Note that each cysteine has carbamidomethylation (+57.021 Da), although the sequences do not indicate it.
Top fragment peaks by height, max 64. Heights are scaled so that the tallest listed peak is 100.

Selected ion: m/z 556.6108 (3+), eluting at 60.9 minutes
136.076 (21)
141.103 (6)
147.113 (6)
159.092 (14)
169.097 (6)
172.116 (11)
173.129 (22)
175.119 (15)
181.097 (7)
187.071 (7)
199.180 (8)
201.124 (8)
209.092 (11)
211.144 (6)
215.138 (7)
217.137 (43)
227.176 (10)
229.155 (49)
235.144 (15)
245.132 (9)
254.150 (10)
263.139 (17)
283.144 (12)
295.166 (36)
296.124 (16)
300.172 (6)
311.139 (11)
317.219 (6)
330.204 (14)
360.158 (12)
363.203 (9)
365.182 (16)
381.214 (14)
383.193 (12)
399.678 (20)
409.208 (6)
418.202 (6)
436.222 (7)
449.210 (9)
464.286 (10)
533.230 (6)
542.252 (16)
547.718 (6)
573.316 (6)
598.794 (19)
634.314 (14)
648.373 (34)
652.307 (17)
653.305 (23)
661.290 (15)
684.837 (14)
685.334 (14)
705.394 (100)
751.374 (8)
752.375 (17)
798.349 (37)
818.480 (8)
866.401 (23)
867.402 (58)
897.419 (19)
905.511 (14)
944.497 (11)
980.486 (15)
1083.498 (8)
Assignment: EGITALWVHQDENR
Match confidence: 0.99
Modifications: none
Elemental formula: C72H110N22O24
Calculated monoisotopic mass: 1666.8063 Da
Precursor mass error: +2.5 ppm
Explained intensity: 24%
Cleavages seen: 11 of 13
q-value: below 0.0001
Observed mass: 1666.811 Da
Order taken from the database: E1-G2, E12-N13
Fragment ions: 175.119 [y(1)]; 418.202 [y(3)]; 533.230 [y(4)]; 661.290 [y(5)]; 798.349 [y(6)]; 399.678 [y(6)(2+)]; 897.419 [y(7)]; 449.210 [y(7)(2+)]; 1083.498 [y(8)]; 542.252 [y(8)(2+)]; 598.794 [y(9)(2+)]; 634.314 [y(10)(2+)]; 684.837 [y(11)(2+)]; 187.071 [b(2)]; 383.193 [b(4)-H2O]; 159.092 [W immonium]; 685.334 [y(11)(2+) M+1]
Likely interfering peptide: MLDVSNFER (2+), giving 245.132 [b(2)]; 360.158 [b(3)]; 652.307 [y(5)]; 751.374 [y(6)]; 866.401 [y(7)]

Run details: Species: Moorella thermoacetica ATCC 39073. Proteolysis: trypsin. Spectra were acquired by HCD fragmentation; the instrument was Orbitrap Fusion Lumos.